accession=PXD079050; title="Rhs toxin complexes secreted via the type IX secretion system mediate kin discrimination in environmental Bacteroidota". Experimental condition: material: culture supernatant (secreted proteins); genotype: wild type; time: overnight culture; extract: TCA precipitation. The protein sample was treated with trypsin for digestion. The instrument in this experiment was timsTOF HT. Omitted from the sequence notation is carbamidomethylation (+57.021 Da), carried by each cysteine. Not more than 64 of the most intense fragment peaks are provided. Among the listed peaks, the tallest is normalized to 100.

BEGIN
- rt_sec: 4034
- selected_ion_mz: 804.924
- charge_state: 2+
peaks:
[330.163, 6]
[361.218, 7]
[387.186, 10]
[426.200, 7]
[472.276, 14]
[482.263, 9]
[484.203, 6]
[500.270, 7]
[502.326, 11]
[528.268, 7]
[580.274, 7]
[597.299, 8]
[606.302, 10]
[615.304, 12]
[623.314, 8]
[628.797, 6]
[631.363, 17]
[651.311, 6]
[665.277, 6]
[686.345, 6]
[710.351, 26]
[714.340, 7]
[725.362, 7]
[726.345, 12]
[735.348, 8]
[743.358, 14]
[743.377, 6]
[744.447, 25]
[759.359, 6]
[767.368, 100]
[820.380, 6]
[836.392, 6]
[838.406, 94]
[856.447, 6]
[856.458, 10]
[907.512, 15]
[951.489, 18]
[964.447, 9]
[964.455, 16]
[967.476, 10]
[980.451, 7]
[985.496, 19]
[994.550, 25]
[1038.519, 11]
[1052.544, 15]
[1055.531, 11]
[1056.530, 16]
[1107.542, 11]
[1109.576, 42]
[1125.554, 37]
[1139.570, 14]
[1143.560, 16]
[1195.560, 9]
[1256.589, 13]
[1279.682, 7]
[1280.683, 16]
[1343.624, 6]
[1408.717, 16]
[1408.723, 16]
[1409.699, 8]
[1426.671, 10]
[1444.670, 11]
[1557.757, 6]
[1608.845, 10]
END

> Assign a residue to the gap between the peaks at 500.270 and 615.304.
The gap amounts to 115.034; the matching residue is aspartate (D) at residue mass 115.027.

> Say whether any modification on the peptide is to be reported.
Negative.

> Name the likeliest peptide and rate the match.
{"SIEGLDSYIEELLK": 0.99}

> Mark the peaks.
1109.576 -> y9, 994.550 -> y8, 744.447 -> y6, 631.363 -> y5, 1408.723 -> y12, 907.512 -> y7, 472.276 -> a5, 615.304 -> b6, 1107.542 -> b10, 502.326 -> y4, 1608.845 -> p, 387.186 -> b4, 482.263 -> b5-H2O, 597.299 -> b6-H2O, 500.270 -> b5, 1279.682 -> y11, 330.163 -> b3
Probable second peptide in the scan: QLGGSATAGLEASMSTLAGSFDSVR (3+), giving 361.218 -> y3, 623.314 -> y5, 686.345 -> b8, 710.351 -> y6, 767.368 -> y7, 838.406 -> y8, 856.458 -> b10, 951.489 -> y9, 985.496 -> b11, 1052.544 -> y10, 1056.530 -> b12, 1139.570 -> y11, 1143.560 -> b13